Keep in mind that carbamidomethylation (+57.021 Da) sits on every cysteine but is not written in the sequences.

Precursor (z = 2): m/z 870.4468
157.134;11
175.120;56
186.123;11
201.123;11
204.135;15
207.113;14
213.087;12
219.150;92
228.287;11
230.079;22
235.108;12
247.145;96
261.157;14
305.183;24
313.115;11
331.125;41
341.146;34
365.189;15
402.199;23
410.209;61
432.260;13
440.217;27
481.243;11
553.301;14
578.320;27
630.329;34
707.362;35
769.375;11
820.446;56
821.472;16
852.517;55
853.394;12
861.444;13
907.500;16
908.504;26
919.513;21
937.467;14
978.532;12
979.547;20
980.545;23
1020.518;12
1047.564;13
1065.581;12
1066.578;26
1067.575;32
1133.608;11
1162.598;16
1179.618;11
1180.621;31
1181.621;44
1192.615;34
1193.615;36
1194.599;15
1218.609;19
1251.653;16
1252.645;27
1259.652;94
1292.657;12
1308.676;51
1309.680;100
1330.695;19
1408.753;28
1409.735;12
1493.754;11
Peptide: no reliable match
Observed mass: 1738.879 Da

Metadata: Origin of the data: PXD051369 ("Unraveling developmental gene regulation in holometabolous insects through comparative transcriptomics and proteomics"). The sample under study is from Bombyx mori. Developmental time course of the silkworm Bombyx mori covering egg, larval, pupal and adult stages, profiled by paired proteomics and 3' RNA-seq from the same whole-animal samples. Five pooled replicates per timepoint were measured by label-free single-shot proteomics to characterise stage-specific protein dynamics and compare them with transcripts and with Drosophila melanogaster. Digestion of the proteins employed trypsin. The peptide ions were fragmented by HCD; the mass spectrometer was Orbitrap Exploris 480.